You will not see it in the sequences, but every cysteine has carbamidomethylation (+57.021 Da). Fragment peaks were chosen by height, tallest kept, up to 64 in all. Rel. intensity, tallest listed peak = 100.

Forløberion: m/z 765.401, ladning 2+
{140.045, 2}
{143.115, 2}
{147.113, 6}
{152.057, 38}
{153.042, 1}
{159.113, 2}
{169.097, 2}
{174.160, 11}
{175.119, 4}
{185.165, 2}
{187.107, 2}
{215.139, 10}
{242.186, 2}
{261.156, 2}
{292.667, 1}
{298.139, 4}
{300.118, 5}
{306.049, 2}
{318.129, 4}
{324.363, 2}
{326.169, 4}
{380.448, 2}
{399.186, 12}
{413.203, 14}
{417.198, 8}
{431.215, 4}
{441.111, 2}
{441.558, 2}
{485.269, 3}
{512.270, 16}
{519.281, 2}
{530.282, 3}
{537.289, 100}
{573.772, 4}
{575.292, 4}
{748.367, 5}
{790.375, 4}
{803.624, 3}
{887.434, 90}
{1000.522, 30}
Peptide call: VSETIIPSQAGWNK
Confidence in the match: almost certain, 99%
Formula: C68H108N18O22; Bond coverage: 8 of 13; Protein match: Protein unc-87 (unc-87, P37806); Taxon: Caenorhabditis elegans; Observed mass: 1528.787 Da; Order taken from the database: V1-S2, E3-T4, S8-Q9, A10-W12
Identified fragments:
y1 147.113
a2 159.113
b2-H2O 169.097
b2 187.107
internal TI 215.139
y2 261.156
b3-H2O 298.139
internal SET-H2O 300.118
internal SET 318.129
b4-H2O 399.186
b4 417.198
internal SETI 431.215
b5-H2O 512.270
b5 530.282
y5 575.292
y7 790.375
y8 887.434
y9 1000.522

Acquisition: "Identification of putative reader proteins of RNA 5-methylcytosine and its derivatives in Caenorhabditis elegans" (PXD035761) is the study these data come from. The sample was prepared from Caenorhabditis elegans. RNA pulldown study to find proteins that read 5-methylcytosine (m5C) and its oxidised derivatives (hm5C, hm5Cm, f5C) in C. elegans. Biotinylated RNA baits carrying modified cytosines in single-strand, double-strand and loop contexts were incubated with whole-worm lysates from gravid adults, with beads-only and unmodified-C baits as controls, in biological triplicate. Sample conditions: material: whole worm lysate, RNA bait pulldown; time: gravid adult; medium: NGM plates with E. coli HB101. The proteins had been digested by trypsin. Instrument of acquisition: Q Exactive. The peak lists were processed by MaxQuant, which moves fragments of known charge to their 1+ m/z.